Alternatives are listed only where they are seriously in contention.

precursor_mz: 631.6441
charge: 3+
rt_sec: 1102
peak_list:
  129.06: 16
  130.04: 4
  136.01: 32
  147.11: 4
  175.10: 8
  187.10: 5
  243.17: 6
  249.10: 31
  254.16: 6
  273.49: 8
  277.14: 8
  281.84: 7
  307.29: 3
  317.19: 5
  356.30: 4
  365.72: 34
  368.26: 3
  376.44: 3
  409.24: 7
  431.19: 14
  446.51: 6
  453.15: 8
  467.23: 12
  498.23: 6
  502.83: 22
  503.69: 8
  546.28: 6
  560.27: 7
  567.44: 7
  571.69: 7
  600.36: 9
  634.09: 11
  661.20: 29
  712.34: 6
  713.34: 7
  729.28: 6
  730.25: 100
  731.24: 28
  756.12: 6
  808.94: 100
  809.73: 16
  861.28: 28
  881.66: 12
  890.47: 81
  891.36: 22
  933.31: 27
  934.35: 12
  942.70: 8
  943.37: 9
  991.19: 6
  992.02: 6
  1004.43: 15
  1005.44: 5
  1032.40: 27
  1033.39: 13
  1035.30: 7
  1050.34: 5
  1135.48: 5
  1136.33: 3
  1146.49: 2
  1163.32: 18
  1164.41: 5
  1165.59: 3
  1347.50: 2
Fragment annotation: 175.10 (y1 +R) | 409.24 (y3 +FS) | 546.28 (y4 +H) | 730.25 (y6 +PS) | 365.72 (y6^2) | 861.28 (y7 +M) | 431.19 (y7^2) | 808.94 (y15^2) | 890.47 (y16^2 +Y) | 277.14 (b2 +IY) | 933.31 (b9) | 467.23 (b9^2) | 1032.40 (b10 +V) | 1163.32 (b11 +M) | 1347.50 (b13 +PS) | 712.34 (y6-H2O) | 943.37 (y8-NH3) | 1146.49 (b11-NH3) | 249.10 (a2) | 1004.43 (a10) | 136.01 (immonium Y) | 731.24 (y6+i) | 934.35 (b9+i) | 1033.39 (b10+i) | 1164.41 (b11+i)
Candidate: IYGGRQSNGVMPSHFSR
Probability: 99%
Theoretical neutral mass: 1891.9111 Da; Protein match: Small ribosomal subunit protein eS19 (XELAEV_18003966mg, A0AA97PYN5); Neutral mass: 1891.910 Da; Stretches of unproven order: G3-G9, P12-S13, F15-S16

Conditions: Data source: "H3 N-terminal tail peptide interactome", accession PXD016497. Species sampled: Xenopus laevis. Recorded for this sample: material: egg extract; extract: biotinylated H3.3 N-terminal tail peptide pull-down, streptavidin beads. enzyme=trypsin. Acquired on Orbitrap Fusion with HCD. The fragment scans are low resolution (about ±0.5 m/z).